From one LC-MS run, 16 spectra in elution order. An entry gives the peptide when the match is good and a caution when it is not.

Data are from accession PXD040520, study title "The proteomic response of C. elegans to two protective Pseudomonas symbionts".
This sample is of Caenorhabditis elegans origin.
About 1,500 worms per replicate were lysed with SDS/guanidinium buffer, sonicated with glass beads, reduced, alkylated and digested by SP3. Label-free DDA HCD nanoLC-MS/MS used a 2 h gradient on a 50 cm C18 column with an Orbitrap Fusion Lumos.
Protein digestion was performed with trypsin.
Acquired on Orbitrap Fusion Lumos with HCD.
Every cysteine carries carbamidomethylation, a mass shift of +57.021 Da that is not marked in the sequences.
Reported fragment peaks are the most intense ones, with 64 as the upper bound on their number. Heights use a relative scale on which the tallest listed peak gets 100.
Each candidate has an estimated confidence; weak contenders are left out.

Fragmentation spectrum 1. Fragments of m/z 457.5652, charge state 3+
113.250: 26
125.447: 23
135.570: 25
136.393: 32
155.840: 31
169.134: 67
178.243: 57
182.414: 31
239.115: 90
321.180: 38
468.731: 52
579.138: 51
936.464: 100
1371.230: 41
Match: THPVPSAAHPNDK
P(correct): 60%
Runners-up: something unlisted (40%)
Assignments: 936.46: y9, 468.73: y9 2+, 239.12: b2 +TH

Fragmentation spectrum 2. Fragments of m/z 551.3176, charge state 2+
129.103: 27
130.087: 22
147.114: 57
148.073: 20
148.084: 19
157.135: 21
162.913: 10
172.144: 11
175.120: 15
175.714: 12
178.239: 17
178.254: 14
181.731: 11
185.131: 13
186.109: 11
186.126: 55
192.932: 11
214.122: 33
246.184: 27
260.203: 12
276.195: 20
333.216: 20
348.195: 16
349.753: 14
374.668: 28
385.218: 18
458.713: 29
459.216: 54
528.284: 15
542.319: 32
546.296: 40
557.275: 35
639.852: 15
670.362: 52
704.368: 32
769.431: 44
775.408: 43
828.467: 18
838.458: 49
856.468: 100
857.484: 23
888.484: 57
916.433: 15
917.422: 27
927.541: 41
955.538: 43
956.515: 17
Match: STRPDIVSVK
P(correct): 98%
Elemental formula: C47H84N14O16
Source protein: BIG2 domain-containing protein (npp-12, P91495)
Residues: 54-63
Organism: Caenorhabditis elegans
Assignments: 147.11: y1 +K, 246.18: y2 +V, 333.22: y3 +S, 557.28: b5, 670.36: b6 +I, 769.43: b7 +V, 385.22: b7 2+, 856.47: b8 +S, 955.54: b9 +V, 129.10: y1-H2O, 130.09: y1-NH3, 838.46: b8-H2O, 828.47: a8, 927.54: a9, 542.32: precursor-H2O 2+

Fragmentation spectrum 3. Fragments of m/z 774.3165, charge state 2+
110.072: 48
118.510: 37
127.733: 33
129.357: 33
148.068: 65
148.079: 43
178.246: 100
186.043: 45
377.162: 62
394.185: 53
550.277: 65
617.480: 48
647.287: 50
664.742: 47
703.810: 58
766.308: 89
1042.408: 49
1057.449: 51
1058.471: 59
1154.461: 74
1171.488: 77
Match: [Gln->pyro-Glu]-QQHNNYDDNFNR
P(correct): 90%
Elemental formula: C64H86N22O24
Source protein: Protein pat-12 (pat-12, Q95QA6)
Residues: 440-451
Organism: Caenorhabditis elegans
Assignments: 550.28: y4, 1057.45: y8, 1171.49: y9 +N, 377.16: b3 +[Gln->pyro-Glu]-QQH, 647.29: y5-H2O, 1154.46: y9-NH3, 110.07: imm. H

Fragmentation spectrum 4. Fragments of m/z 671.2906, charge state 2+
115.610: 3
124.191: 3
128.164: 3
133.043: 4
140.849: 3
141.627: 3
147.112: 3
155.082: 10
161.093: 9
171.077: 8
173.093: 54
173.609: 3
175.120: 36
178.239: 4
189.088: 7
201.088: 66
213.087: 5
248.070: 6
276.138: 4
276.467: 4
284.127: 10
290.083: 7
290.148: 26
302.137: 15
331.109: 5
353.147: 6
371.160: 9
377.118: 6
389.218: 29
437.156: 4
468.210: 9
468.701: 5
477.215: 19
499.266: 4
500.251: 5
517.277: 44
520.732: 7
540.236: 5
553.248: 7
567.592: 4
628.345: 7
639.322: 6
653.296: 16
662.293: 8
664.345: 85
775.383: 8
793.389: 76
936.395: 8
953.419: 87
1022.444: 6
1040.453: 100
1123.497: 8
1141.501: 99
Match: AETSCEFQVDR
P(correct): 99%
Elemental formula: C54H84N16O22S
Source protein: Kettin homolog (ketn-1, V6CLP5)
Residues: 1945-1955
Organism: Caenorhabditis elegans
Assignments: 175.12: y1 +R, 290.15: y2 +D, 389.22: y3 +V, 517.28: y4 +Q, 664.35: y5 +F, 793.39: y6 +E, 953.42: y7 +C, 477.22: y7 2+, 1040.45: y8 +S, 520.73: y8 2+, 1141.50: y9 +T, 201.09: b2 +AE, 302.14: b3 +T, 499.27: y4-H2O, 500.25: y4-NH3, 775.38: y6-H2O, 936.40: y7-NH3, 468.21: y7-H2O 2+, 468.70: y7-NH3 2+, 1022.44: y8-H2O, 1123.50: y9-H2O, 284.13: b3-H2O, 371.16: b4-H2O, 173.09: a2, 662.29: precursor-H2O 2+, 161.09: int TS-CO, 171.08: int TS-H2O, 189.09: int TS, 248.07: int SC, 276.14: int FQ, 290.08: int CE, 377.12: int SCE, 133.04: imm. C(cam)

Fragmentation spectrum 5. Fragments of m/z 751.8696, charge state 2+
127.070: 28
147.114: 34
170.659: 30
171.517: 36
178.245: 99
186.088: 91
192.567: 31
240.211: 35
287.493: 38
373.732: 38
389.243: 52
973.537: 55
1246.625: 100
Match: ANAGSEENEVIIEK
P(correct): 90%
Elemental formula: C62H103N17O26
Source protein: Sentrin-specific protease (ulp-1, Q09353)
Residues: 109-122
Organism: Caenorhabditis elegans
Assignments: 147.11: y1 +K, 389.24: y3 +IE, 973.54: y8, 1246.63: y11 +GSE, 186.09: b2 +AN

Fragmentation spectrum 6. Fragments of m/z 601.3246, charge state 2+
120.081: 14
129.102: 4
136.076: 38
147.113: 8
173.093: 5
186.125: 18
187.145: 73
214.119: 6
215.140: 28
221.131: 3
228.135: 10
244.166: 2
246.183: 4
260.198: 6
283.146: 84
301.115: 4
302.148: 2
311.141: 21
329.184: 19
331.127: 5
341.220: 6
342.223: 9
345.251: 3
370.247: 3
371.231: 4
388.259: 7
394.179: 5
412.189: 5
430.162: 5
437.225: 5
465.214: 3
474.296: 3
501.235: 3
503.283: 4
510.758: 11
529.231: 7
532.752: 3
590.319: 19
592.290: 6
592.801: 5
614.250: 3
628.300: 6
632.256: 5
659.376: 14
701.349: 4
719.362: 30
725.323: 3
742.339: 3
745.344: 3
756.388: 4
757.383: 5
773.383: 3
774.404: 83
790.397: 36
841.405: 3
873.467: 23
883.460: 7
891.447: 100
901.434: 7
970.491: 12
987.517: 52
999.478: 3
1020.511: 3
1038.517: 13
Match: LTNVDLGAAAEK
P(correct): 45%
Runners-up: LTNDVLGAAAEK (25%); something unlisted (30%)
Two adjacent residues could be the other way round.
Assignments for the leading candidate: 147.11: y1 +K, 659.38: y7, 774.40: y8 +D, 873.47: y9 +V, 987.52: y10 +N, 215.14: b2 +LT, 329.18: b3 +N, 129.10: y1-H2O, 756.39: y8-H2O, 757.38: y8-NH3, 970.49: y10-NH3, 1038.52: b11-NH3, 187.15: a2, 214.12: int AAA
Another precursor seems to contribute: YFTAESDQIK (2+, m/z 601.29): 260.20: y2, 311.14: b2, 388.26: y3, 412.19: b3, 503.28: y4, 590.32: y5, 719.36: y6, 790.40: y7, 891.45: y8

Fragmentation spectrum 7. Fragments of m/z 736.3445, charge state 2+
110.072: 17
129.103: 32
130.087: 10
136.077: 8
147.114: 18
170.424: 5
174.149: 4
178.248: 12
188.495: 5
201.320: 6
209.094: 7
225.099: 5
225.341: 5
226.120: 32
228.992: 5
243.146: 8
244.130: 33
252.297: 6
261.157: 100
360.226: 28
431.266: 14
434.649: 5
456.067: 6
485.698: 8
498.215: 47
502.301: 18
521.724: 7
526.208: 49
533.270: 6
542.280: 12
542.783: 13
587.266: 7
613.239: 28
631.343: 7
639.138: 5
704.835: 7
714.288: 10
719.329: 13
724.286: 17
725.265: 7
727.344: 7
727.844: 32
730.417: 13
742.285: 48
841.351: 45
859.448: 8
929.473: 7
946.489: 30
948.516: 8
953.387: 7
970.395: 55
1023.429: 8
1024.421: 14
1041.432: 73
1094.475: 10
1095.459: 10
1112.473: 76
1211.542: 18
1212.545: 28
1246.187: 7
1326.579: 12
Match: [Gln->pyro-Glu]-QNYHSEVEAAVNK
P(correct): 99%
Elemental formula: C63H94N18O23
Source protein: Ferritin (ftn-2, Q9TYS3)
Residues: 6-18
Organism: Caenorhabditis elegans
Assignments: 147.11: y1 +K, 261.16: y2 +N, 360.23: y3 +V, 431.27: y4 +A, 502.30: y5 +A, 631.34: y6 +E, 730.42: y7 +V, 859.45: y8 +E, 946.49: y9 +S, 542.28: y10 2+ +H, 526.21: b4, 613.24: b5 +S, 742.29: b6 +E, 841.35: b7 +V, 970.40: b8 +E, 485.70: b8 2+, 1041.43: b9 +A, 1112.47: b10 +A, 1211.54: b11 +V, 129.10: y1-H2O, 130.09: y1-NH3, 243.15: y2-H2O, 244.13: y2-NH3, 929.47: y9-NH3, 533.27: y10-H2O 2+, 725.27: b6-NH3, 1023.43: b9-H2O, 1094.48: b10-H2O, 1095.46: b10-NH3, 498.22: a4, 714.29: a6, 727.34: precursor-H2O 2+, 727.84: precursor-NH3 2+, 225.10: int HS, 110.07: imm. H, 136.08: imm. Y, 542.78: y10 2+ M+1

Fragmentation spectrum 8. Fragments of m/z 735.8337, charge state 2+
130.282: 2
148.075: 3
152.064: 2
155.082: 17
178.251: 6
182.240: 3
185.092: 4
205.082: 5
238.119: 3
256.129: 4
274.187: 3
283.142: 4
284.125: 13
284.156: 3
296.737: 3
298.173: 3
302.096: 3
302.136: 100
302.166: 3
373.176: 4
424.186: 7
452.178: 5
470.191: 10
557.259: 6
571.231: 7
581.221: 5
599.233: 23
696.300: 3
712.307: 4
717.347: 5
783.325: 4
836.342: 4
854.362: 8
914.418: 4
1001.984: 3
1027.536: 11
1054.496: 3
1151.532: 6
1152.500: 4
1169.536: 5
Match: TTLPGEGEEPSAPGE
P(correct): 90%
Elemental formula: C61H95N15O27
Source protein: AO66 ankyrin (unc-44, G5ECZ1)
Residues: 1853-1867
Organism: Caenorhabditis elegans
Assignments: 205.08: y2 +GE, 302.14: y3 +P, 373.18: y4 +A, 557.26: y6 +PS, 914.42: b9, 1169.54: b12 +PSA, 284.13: y3-H2O, 854.36: y9-H2O, 185.09: b2-H2O, 298.17: b3-H2O, 1151.53: b12-H2O, 155.08: int PG, 238.12: int PSA-H2O, 256.13: int PSA, 470.19: int PGEGE, 599.23: int PGEGEE

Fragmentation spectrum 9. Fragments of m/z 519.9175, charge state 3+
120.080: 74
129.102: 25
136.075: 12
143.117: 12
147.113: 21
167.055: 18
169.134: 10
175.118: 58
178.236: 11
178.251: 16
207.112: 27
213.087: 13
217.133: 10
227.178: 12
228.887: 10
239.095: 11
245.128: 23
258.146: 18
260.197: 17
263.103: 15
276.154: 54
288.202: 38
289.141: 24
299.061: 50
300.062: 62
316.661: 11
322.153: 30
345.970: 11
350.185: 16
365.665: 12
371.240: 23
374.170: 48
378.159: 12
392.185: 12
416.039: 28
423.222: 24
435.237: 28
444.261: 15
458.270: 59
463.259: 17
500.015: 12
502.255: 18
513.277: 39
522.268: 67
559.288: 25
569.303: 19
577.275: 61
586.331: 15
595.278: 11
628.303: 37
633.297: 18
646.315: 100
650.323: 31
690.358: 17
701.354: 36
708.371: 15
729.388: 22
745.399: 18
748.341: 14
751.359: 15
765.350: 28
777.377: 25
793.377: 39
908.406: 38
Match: KPAFDSFDQSIM[Oxidation]R
P(correct): 99%
Elemental formula: C68H104N18O22S
Source protein: Heat shock protein 110 (hsp-110, Q05036)
Residues: 655-667
Organism: Caenorhabditis elegans
Assignments: 175.12: y1 +R, 322.15: y2 +M[Oxidation], 435.24: y3 +I, 522.27: y4 +S, 650.32: y5 +Q, 765.35: y6 +D, 444.26: b4, 559.29: b5 +D, 646.32: b6 +S, 793.38: b7 +F, 908.41: b8 +D, 371.24: y3-CH4SO, 458.27: y4-CH4SO, 586.33: y5-CH4SO, 633.30: y5-NH3, 316.66: y5-H2O 2+, 701.35: y6-CH4SO, 374.17: y6-H2O 2+, 628.30: b6-H2O, 120.08: imm. F

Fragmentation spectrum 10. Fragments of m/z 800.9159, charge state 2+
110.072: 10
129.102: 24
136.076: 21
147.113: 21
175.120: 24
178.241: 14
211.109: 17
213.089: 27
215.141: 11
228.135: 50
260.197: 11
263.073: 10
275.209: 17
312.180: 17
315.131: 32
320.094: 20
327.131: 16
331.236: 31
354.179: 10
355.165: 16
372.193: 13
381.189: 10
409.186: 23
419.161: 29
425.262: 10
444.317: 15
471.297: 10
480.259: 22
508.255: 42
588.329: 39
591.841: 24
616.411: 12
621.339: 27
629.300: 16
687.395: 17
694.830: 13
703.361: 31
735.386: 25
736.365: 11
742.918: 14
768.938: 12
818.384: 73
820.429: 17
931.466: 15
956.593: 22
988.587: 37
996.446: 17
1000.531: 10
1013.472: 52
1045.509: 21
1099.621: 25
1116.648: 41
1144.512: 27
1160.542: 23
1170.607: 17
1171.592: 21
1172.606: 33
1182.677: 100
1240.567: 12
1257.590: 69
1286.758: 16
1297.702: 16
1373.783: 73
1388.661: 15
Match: VGM[Oxidation]DPEGDNILIAIK
P(correct): 99%
Elemental formula: C69H117N17O24S
Source protein: Exportin-7 (xpo-7, Q18476)
Residues: 966-980
Organism: Caenorhabditis elegans
Assignments: 147.11: y1 +K, 260.20: y2 +I, 331.24: y3 +A, 444.32: y4 +I, 1182.68: y11, 591.84: y11 2+, 1297.70: y12 +D, 419.16: b4, 355.17: b4-CH4SO, 129.10: a2
Another precursor seems to contribute: VQSGIQMLQEIVKK (2+, m/z 800.96): 228.14: b2, 275.21: y2, 988.59: y8, 1116.65: y9, 1286.76: y11, 1373.78: y12

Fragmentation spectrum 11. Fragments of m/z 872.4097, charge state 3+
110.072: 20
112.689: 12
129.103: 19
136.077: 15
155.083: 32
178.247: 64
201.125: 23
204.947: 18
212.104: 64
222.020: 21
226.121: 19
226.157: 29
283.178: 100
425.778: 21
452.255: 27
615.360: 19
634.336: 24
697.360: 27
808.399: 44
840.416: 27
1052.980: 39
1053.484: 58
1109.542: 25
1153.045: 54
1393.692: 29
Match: GPGVSLSMYNTDDSIRDFAHASFK
P(correct): 90%
Elemental formula: C114H171N31O38S
Source protein: Isocitrate dehydrogenase [NADP] (idh-1, H9G2T4)
Residues: 198-221
Organism: Caenorhabditis elegans
Assignments: 452.26: y4, 1393.69: y12, 697.36: y12 2+, 1052.98: y18 2+, 1109.54: y19 2+ +L, 1153.05: y20 2+ +S, 155.08: b2 +GP, 212.10: b3 +G, 129.10: y1-H2O, 110.07: imm. H, 136.08: imm. Y, 1053.48: y18 2+ M+1

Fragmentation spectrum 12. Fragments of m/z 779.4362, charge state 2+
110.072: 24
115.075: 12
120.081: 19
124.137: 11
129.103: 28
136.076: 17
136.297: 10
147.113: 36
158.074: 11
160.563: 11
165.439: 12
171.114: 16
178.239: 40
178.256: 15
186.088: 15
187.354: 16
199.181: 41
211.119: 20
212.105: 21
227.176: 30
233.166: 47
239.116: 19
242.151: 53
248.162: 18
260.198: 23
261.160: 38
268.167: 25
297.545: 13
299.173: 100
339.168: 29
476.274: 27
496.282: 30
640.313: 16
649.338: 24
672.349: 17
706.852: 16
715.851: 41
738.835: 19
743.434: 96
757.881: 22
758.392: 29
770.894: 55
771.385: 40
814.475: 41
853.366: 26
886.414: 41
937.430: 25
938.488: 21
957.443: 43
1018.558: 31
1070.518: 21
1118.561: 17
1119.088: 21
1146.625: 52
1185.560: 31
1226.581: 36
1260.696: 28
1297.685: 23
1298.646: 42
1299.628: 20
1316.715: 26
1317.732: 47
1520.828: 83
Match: IQGIGAGFAPAVLDTK
P(correct): 99%
Elemental formula: C71H116N18O21
Source protein: Cysteine synthase 1 (cysl-1, Q93244)
Residues: 225-240
Organism: Caenorhabditis elegans
Assignments: 147.11: y1 +K, 248.16: y2 +T, 476.27: y4 +LD, 743.43: y7 +PAV, 814.48: y8 +A, 1018.56: y10 +GF, 1146.63: y12 +GA, 1316.72: y14 +GI, 242.15: b2 +IQ, 299.17: b3 +G, 129.10: y1-H2O, 186.09: int GAG, 268.17: int PAV, 496.28: int PAVLD, 120.08: imm. F

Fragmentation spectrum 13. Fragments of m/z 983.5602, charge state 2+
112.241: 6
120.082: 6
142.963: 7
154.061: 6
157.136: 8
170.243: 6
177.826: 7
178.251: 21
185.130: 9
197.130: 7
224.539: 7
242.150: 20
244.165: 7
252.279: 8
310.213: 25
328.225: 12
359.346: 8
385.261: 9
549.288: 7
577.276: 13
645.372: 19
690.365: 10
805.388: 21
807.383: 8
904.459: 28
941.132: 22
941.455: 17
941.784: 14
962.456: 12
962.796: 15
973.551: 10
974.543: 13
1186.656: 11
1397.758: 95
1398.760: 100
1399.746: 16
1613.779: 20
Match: LTILQPNNVNTLPYPLR
P(correct): 90%
Elemental formula: C90H148N24O25
Source protein: ER membrane protein complex subunit 7 homolog (C35D10.1, Q8WQG1)
Residues: 109-125
Organism: Caenorhabditis elegans
Assignments: 385.26: y3 +PLR, 645.37: y5 +PY, 973.55: y8 +NTL, 1186.66: y10 +NV, 1397.76: y12 +PN, 328.23: b3 +LTI, 197.13: b2-H2O, 310.21: b3-H2O, 1398.76: y12 M+1

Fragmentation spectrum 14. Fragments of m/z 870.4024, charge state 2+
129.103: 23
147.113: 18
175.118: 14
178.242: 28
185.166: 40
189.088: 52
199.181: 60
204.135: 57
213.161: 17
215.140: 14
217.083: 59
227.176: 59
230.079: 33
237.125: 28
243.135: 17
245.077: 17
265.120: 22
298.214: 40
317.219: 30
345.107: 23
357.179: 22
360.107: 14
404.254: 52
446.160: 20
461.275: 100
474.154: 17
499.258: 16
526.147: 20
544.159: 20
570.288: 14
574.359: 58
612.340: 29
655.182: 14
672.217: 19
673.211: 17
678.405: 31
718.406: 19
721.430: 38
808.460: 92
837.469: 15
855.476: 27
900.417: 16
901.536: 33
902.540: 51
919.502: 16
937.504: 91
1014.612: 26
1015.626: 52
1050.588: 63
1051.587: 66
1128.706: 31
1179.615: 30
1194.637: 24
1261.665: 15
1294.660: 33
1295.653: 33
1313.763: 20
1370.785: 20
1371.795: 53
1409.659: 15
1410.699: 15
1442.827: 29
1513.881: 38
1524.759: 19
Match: SENDDELESFLGSLGK
P(correct): 99%
Elemental formula: C73H114N18O31
Source protein: Fatty acid synthase (fasn-1, P91871)
Residues: 830-845
Organism: Caenorhabditis elegans
Assignments: 147.11: y1 +K, 204.14: y2 +G, 317.22: y3 +L, 404.25: y4 +S, 461.28: y5 +G, 574.36: y6 +L, 721.43: y7 +F, 808.46: y8 +S, 937.50: y9 +E, 1050.59: y10 +L, 1294.66: y12 +DE, 217.08: b2 +SE, 129.10: y1-H2O, 544.16: b5-NH3, 672.22: b6-H2O, 189.09: a2, 215.14: int EL-CO, 230.08: int ND, 243.14: int EL, 245.08: int DE, 345.11: int NDD, 360.11: int DDE, 1051.59: y10 M+1, 1295.65: y12 M+1

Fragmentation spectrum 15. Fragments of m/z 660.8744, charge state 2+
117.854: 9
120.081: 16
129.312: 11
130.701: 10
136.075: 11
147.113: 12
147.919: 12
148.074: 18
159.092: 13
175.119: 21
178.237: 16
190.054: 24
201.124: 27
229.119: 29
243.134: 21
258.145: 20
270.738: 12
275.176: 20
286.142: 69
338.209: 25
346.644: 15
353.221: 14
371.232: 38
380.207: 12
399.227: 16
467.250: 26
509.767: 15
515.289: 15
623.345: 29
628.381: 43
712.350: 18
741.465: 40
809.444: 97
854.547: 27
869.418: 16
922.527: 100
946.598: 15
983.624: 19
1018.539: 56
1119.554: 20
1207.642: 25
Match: LDGILSVTDFIK
P(correct): 99%
Elemental formula: C61H101N13O19
Source protein: CBS domain-containing protein (aakg-2, O02168)
Residues: 94-105
Organism: Caenorhabditis elegans
Assignments: 147.11: y1 +K, 623.35: y5, 809.44: y7 +SV, 922.53: y8 +L, 1207.64: y11 +DGI, 229.12: b2 +LD, 286.14: b3 +G, 399.23: b4 +I, 201.12: a2, 258.15: a3, 371.23: a4, 120.08: imm. F

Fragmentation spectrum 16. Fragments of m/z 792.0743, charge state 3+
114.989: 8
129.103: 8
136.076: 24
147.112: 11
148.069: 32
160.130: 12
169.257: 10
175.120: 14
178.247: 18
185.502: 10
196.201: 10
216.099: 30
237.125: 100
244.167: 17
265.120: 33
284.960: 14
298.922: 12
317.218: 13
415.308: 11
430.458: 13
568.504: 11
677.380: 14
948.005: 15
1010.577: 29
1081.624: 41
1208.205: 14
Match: TYSQVATDAENLACGLLHLGLK
P(correct): 90%
Elemental formula: C103H168N28O34S
Source protein: Medium-chain acyl-CoA ligase ACSF2, mitochondrial (acs-1, Q9UAV8)
Residues: 95-116
Organism: Caenorhabditis elegans
Assignments: 147.11: y1 +K, 317.22: y3 +GL, 1010.58: y9, 1081.62: y10 +A, 948.01: y18 2+, 265.12: b2 +TY, 129.10: y1-H2O, 237.13: a2, 216.10: int SQ, 136.08: imm. Y